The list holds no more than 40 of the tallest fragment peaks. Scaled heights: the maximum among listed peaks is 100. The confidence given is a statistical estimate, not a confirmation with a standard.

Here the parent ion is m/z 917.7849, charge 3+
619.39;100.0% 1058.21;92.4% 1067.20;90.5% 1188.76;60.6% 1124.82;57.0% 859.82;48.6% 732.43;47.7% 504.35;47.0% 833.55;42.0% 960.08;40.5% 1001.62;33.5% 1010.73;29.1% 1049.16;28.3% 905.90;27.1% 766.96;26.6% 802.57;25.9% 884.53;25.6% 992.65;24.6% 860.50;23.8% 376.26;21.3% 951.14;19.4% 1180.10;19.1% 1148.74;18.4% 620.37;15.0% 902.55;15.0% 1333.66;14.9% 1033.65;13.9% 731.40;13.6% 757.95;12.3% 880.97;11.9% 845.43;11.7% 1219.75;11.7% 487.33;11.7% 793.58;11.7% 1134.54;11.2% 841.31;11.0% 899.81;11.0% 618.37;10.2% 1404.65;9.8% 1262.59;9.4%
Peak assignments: 376.26 is y1 | 487.33 is y2-NH3 | 504.35 is y2 | 619.39 is y3 | 620.37 is y3 isotope | 731.40 is b14++ | 732.43 is y4 | 757.95 is b15-H2O++ | 766.96 is b15++ | 793.58 is b16-H2O++ | 802.57 is b16++ | 833.55 is y5 | 841.31 is y22+++ | 859.82 is b17++ | 902.55 is y6-H2O | 951.14 is b19-H2O++ | 960.08 is b19++ | 1001.62 is b20-H2O++ | 1010.73 is b20++ | 1033.65 is y7 | 1058.21 is b21-H2O++ | 1067.20 is b21++ | 1124.82 is b22++ | 1134.54 is b9 | 1148.74 is y8 | 1188.76 is b23++ | 1219.75 is y9 | 1262.59 is b11 | 1333.66 is b12 | 1404.65 is b13
What it could be:
  TEYFAQHEQGAAAGAADISTLDQK(tmt), 99%
Chemical formula: C116[13C]4H184N31[15N]O42
Monoisotopic mass: 2750.3350 Da
Precursor error: -0.8 ppm
Matched intensity: 83%
Cleavages seen: 14 of 23
Protein: HAUS augmin-like complex subunit 7 (HAUS7, Q99871)
Location: 234-257
Organism: Homo sapiens
Measured neutral mass: 2750.333 Da

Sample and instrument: Species: Homo sapiens. Peptides were generated by digestion with trypsin. The instrument in this experiment was Orbitrap Fusion Lumos; ions were fragmented by CID. Fragment m/z values are accurate only to about 0.5.